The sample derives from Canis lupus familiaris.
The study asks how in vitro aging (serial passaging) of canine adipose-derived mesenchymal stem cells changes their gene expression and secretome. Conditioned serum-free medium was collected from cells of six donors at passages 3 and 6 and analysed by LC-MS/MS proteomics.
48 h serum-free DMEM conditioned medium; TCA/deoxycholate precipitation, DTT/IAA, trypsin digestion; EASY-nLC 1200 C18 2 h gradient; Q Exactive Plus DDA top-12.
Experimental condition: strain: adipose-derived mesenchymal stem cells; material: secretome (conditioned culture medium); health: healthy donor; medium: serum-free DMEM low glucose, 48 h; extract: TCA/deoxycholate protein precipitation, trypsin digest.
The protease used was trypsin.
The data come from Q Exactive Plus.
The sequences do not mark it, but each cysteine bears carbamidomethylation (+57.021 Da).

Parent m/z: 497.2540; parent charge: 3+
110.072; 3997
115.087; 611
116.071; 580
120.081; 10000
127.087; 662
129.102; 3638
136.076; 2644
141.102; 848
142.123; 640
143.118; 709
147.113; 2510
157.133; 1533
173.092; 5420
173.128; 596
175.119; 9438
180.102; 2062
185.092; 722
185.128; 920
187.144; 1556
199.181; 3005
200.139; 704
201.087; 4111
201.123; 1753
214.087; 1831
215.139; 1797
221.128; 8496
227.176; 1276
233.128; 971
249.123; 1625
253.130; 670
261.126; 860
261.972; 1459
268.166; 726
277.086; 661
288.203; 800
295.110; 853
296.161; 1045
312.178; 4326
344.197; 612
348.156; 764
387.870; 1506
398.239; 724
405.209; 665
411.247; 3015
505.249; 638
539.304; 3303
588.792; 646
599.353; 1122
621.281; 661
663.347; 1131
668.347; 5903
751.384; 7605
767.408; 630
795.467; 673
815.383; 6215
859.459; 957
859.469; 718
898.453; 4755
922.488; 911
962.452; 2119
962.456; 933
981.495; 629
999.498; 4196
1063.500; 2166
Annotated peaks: 110.07: Imm-H; 120.08: Imm-F; 157.13: internal AL-CO; 173.09: a2+; 175.12: y1+; 185.13: internal AL; 187.14: internal LT-CO; 199.18: internal LL-CO; 201.09: b2+; 215.14: internal LT; 221.13: internal TF-CO; 227.18: internal LL; 249.12: internal TF; 277.09: internal M(+15.99)E; 295.11: internal FM(+15.99); 296.16: b3-H2O+; 312.18: y2+; 411.25: y3+; 539.30: y4+; 588.79: y9++; 668.35: y5+; 751.38: y6-CH4SO+; 815.38: y6+; 898.45: y7-CH4SO+; 962.45: y7+; 999.50: y8-CH4SO+; 1063.50: y8+
Possible peptides:
1. EALLTFM(+15.99)EQVHR (0.99)
Chemical formula: C65H104N18O20S
Monoisotopic mass: 1488.7395 Da
Error: +0.5 ppm
Share of listed intensity explained: 72%
Bond coverage: 10 of 11
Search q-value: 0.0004